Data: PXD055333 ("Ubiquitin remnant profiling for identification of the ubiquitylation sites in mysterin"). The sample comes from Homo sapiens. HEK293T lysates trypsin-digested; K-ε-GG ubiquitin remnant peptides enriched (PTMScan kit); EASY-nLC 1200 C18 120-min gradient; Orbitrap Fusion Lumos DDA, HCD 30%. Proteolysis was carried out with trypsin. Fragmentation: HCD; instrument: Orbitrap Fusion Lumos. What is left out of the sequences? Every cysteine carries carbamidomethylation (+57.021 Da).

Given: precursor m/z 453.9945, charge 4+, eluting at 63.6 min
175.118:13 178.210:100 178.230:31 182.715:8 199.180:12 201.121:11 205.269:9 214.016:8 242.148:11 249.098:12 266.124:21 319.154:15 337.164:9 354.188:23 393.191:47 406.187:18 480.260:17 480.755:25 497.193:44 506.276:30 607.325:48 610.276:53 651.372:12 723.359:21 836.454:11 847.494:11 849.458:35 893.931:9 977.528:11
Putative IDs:
- HQACLLLQK[GG]TLSMR	very strong, 99%
PTMs: a diglycine remnant of ubiquitin on K9
Formula: C76H133N25O22S2
Calculated monoisotopic mass: 1811.9498 Da
Matched intensity: 64%
Cleavages seen: 11 of 13
Species: Homo sapiens
Interpreted peaks: 175.118: y1, 393.191: y3, 506.276: y4, 607.325: y5, 849.458: y6, 977.528: y7, 266.124: b2, 337.164: b3, 497.193: b4, 249.098: b4^2+, 610.276: b5, 723.359: b6, 836.454: b7, 480.260: y7-18^2+, 480.755: y7-17^2+, 319.154: b3-18, 201.121: LS internal, 242.148: LQ internal